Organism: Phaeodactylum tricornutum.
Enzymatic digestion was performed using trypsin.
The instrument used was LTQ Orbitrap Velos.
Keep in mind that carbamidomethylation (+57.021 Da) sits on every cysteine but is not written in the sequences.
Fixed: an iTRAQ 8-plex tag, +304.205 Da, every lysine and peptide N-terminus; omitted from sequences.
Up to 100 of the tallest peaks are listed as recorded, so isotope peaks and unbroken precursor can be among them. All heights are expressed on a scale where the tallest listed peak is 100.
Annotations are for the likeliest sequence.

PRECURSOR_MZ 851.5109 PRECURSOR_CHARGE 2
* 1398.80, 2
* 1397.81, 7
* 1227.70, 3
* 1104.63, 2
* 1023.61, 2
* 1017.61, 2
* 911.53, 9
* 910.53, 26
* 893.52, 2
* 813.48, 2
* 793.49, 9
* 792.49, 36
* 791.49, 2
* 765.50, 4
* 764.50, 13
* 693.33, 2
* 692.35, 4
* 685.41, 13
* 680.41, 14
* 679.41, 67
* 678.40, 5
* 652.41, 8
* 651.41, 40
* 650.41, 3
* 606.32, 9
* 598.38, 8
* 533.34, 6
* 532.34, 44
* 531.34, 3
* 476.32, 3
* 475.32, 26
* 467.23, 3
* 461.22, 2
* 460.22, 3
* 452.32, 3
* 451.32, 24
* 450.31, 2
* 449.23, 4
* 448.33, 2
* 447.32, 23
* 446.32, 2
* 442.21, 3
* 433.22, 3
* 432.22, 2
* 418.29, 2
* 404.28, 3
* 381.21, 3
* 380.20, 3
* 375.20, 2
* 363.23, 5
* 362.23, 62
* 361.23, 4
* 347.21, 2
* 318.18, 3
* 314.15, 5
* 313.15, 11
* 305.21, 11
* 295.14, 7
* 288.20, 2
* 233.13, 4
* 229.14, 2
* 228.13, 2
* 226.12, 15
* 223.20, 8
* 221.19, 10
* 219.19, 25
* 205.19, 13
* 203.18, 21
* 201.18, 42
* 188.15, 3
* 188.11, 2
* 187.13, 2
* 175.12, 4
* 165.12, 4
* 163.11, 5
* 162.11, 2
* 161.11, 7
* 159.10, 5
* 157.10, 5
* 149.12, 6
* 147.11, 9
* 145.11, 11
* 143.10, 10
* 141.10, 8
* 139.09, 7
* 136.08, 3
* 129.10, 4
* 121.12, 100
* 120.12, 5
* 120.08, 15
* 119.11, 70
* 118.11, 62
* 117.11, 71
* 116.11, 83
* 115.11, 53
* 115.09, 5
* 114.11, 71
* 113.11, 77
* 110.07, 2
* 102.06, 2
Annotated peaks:
451.32 y_1
598.38 y_2
685.41 y_3
813.48 y_4
910.53 y_5
1023.61 y_6
1227.70 y_8
362.23 b_1
475.32 b_2
532.34 b_3
679.41 b_4
792.49 b_5
1104.63 b_8
447.32 a_2
651.41 a_4
764.50 a_5
226.12 int. PQ
295.14 int. PQS-18
313.15 int. PQS
318.18 int. IGF
460.22 int. PQSF
305.21 intact tag
113.11 reporter ion
114.11 reporter ion
115.11 reporter ion
116.11 reporter ion
117.11 reporter ion
118.11 reporter ion
119.11 reporter ion
120.12 reporter ion
121.12 reporter ion
314.15 int. PQS+i
363.23 b_1+i
448.33 a_2+i
452.32 y_1+i
476.32 b_2+i
533.34 b_3+i
652.41 a_4+i
680.41 b_4+i
765.50 a_5+i
793.49 b_5+i
911.53 y_5+i
Plausible peptides:
* GIGFLPQSFK (very strong)
Precursor mass error: -0.1 ppm
From protein: DUF2470 domain-containing protein (PTTT1_LOCUS13247, A0A8J9X1S9)
Position in protein: 139-148
Species: Phaeodactylum tricornutum
Residues the ladder does not order: none